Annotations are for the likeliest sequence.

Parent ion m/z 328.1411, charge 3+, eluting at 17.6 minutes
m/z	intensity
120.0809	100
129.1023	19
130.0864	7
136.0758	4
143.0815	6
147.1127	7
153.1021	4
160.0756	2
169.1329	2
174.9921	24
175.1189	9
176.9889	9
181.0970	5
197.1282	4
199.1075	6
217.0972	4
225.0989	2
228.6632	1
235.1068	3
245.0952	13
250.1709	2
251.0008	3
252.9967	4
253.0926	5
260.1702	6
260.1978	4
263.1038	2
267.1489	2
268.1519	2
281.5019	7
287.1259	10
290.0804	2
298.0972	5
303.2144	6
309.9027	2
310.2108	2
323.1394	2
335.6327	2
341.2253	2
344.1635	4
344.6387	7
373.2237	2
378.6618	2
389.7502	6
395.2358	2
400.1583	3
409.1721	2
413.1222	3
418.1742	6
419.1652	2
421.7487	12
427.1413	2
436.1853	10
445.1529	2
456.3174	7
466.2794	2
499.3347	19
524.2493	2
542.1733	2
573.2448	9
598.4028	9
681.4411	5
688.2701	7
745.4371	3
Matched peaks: y1 +K = 147.11 | y3 +C[+57.0215]E = 436.19 | y4 +H = 573.24 | y4²⁺ = 287.13 | y5 +D = 688.27 | y5²⁺ = 344.64 | y6²⁺ +F = 418.17 | y1-H2O = 129.10 | y1-NH3 = 130.09 | y5-H2O²⁺ = 335.63 | y6-H2O²⁺ = 409.17 | a2 = 267.15 | internal DH-CO = 225.10 | internal FD-CO = 235.11 | internal DH = 253.09 | internal FD = 263.10 | internal C[+57.0215]E = 290.08 | internal HC[+57.0215] = 298.10 | internal FDH = 400.16 | internal DHC[+57.0215] = 413.12 | internal HC[+57.0215]E = 427.14 | imm F = 120.08
Hits:
- FFDHC[+57.0215]EK (confident)
Error: +0.0 ppm
Explained intensity: 50%
Backbone bonds with an ion: 5 of 6
From protein: Multiple inositol polyphosphate phosphatase 1 (MINPP1, A0A8C6Y9T7)
Observed mass: 981.401 Da
Order taken from the database: C5-E6

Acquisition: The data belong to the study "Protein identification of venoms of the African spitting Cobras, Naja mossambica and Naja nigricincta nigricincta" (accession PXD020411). Species in the dataset: Naja mossambica and Naja nigricincta nigricincta. Sample details: material: venom; extract: unstained SDS-PAGE, in-gel trypsin digestion; method: DDA re-run with precursor exclusion list. Proteins were digested with trypsin.